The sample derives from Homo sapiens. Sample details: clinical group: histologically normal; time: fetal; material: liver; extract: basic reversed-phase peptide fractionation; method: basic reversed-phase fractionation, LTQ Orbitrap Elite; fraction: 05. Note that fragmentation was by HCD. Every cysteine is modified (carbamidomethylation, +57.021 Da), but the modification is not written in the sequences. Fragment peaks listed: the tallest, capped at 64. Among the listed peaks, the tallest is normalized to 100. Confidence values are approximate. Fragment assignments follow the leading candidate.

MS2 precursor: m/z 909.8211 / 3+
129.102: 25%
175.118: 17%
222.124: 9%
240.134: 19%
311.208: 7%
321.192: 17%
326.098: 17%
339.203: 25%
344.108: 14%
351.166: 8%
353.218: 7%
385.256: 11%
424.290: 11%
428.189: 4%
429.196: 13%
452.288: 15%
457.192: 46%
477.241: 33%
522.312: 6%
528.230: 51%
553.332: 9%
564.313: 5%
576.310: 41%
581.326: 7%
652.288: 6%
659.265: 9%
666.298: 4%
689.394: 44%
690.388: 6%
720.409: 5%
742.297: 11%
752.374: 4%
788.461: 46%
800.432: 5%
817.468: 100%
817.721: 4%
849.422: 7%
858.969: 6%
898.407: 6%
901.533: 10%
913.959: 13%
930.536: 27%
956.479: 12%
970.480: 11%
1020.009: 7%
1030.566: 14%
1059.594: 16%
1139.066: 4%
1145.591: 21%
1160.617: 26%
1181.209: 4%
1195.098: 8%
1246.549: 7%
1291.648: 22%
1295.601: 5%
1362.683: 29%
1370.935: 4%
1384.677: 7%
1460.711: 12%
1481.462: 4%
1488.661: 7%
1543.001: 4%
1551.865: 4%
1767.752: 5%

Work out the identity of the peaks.
y(1) +R (175.118), y(5) (477.241), y(6) +V (576.310), y(7) +L (689.394), y(8) +V (788.461), y(9) +I (901.533), y(16) 2+ (858.969), b(2) +[-17.0265]-QK (240.134), b(3) +V (339.203), b(4) +L (452.288), b(5) +E (581.326), b(8) +DSD (898.407), b(15) 2+ (849.422), b(16) 2+ +E (913.959), b(17) 2+ +I (970.480), b(2)-H2O (222.124), b(3)-H2O (321.192), b(5)-NH3 (564.313), b(21)-H2O 2+ (1145.591), a(3) (311.208), a(4) (424.290), a(5) (553.332)

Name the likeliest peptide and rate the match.
[-17.0265]-QKVLEDSDLKKSDIDEIVLVGGSTR - 0.99

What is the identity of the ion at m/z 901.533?
You are looking at y(9) at m/z 901.533, which corresponds to the last 9 residues (IVLVGGSTR), charge 1+.

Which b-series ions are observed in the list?
b2, b3, b4, b5, b8, b15, b16 and b17.